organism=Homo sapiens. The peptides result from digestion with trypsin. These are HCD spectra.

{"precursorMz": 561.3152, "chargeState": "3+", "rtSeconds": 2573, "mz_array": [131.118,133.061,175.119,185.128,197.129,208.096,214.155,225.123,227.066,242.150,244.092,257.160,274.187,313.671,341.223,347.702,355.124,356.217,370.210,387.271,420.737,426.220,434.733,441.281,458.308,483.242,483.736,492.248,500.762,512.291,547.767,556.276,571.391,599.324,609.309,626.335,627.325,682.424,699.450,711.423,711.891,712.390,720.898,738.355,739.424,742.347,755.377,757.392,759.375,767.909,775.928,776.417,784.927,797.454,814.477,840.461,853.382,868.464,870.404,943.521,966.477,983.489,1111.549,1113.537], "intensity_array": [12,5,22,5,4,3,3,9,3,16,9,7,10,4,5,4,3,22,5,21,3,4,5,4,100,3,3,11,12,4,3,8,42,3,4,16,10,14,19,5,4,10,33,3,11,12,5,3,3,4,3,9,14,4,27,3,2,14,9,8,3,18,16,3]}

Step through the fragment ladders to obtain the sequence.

The 3+ precursor at m/z 561.3152 corresponds to a neutral mass of 1680.924 Da.

y series, reading in from the C-terminus, initial value water plus a proton (19.018):
y1 175.119: +156.101 = R
y2 274.187: +99.068 = V
y3 387.271: +113.084 = L/I
y4 458.308: +71.037 = A
y5 571.391: +113.083 = L/I
y6 699.450: +128.059 = Q
y7 814.477: +115.027 = D
y8 943.521: +129.044 = E
Gap between the last y ion and the whole peptide (MH+): 738.41 = a gap, not read here

For the b series, read from the N-terminus and start from a proton (1.007):
b2 242.150: +241.143 = maybe L/I + Q; order not shown
b4 512.291: +270.141 = maybe N + R; order not shown
b5 626.335: +114.044 = N
b6 739.424: +113.089 = L/I
b7 868.464: +129.040 = E
b8 983.489: +115.025 = D
b9 1111.549: +128.060 = Q

Result: (241.143 Da)(270.141 Da)NLEDQLALVR, incomplete where a mass is shown. L stands for leucine or isoleucine, which have the same mass.

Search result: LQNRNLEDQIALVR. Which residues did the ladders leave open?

LQ accounts for the 241.143 gap (calc. 241.143).
NR accounts for the 270.141 gap (calc. 270.144).
Total: 1680.927 Da calculated, 1680.924 Da from the precursor.

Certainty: 99%
Peak labels: y1 (175.119), y2 (274.187), y3 (387.271), y4 (458.308), y5 (571.391), y6 (699.450), y7 (814.477), y8 (943.521), y12++ (720.898), y13++ (784.927), b2 (242.150), b4 (512.291), b5 (626.335), b5++ (313.671), b6 (739.424), b6++ (370.210), b7 (868.464), b7++ (434.733), b8 (983.489), b8++ (492.248), b9 (1111.549), b9++ (556.276), y2-NH3 (257.160), y4-NH3 (441.281), y6-NH3 (682.424), y7-NH3 (797.454), y12-H2O++ (711.891), y12-NH3++ (712.390), y13-H2O++ (775.928), y13-NH3++ (776.417), b2-NH3 (225.123), b5-NH3 (609.309), b7-NH3++ (426.220), b8-H2O++ (483.242), b8-NH3++ (483.736), b9-NH3++ (547.767), a2 (214.155), a6 (711.423), a7 (840.461), internal IA (185.128), internal DQ (244.092)